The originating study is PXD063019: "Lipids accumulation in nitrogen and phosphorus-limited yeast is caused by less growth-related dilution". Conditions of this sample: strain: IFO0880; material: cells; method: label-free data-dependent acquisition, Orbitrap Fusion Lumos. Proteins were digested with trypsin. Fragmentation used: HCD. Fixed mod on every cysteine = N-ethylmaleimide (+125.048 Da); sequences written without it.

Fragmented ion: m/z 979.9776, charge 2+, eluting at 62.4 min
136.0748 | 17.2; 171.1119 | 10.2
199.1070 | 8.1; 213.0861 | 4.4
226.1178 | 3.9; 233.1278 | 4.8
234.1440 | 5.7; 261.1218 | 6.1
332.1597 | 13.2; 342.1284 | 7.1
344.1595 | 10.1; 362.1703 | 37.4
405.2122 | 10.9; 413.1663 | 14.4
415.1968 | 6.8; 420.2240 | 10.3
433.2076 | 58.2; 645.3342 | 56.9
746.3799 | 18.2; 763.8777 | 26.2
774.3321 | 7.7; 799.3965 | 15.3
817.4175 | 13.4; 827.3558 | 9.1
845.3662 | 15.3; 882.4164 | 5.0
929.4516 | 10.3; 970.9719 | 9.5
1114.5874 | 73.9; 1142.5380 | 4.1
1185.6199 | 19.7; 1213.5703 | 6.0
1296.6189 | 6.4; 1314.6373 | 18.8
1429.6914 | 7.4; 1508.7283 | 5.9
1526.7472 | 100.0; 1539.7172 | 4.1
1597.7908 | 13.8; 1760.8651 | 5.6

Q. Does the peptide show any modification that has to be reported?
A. Modifications to report: none.

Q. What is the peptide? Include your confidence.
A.
1) TPYAPDEAPSLATPGAWSK (secure, 99%)

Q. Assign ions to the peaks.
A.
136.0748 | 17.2 [imm. Y]; 171.1119 | 10.2 [a2]
199.1070 | 8.1 [b2]; 213.0861 | 4.4 [int PD]
226.1178 | 3.9 [int PGA]; 233.1278 | 4.8 [int PY-CO]
234.1440 | 5.7 [y2]; 261.1218 | 6.1 [int PY]
332.1597 | 13.2 [int PYA]; 342.1284 | 7.1 [int PDE]
344.1595 | 10.1 [b3-H2O]; 362.1703 | 37.4 [b3]
405.2122 | 10.9 [a4]; 413.1663 | 14.4 [int APDE]
415.1968 | 6.8 [b4-H2O]; 420.2240 | 10.3 [y3]
433.2076 | 58.2 [b4]; 645.3342 | 56.9 [y6]
746.3799 | 18.2 [y7]; 763.8777 | 26.2 [y15^2+]
774.3321 | 7.7 [b7]; 799.3965 | 15.3 [y16^2+]
817.4175 | 13.4 [y8]; 827.3558 | 9.1 [b8-H2O]
845.3662 | 15.3 [b8]; 882.4164 | 5.0 [n/a]
929.4516 | 10.3 [y18^2+]; 970.9719 | 9.5 [p-H2O^2+]
1114.5874 | 73.9 [y11]; 1142.5380 | 4.1 [b11]
1185.6199 | 19.7 [y12]; 1213.5703 | 6.0 [b12]
1296.6189 | 6.4 [b13-H2O]; 1314.6373 | 18.8 [n/a]
1429.6914 | 7.4 [y14]; 1508.7283 | 5.9 [y15-H2O]
1526.7472 | 100.0 [y15]; 1539.7172 | 4.1 [b16]
1597.7908 | 13.8 [y16]; 1760.8651 | 5.6 [n/a]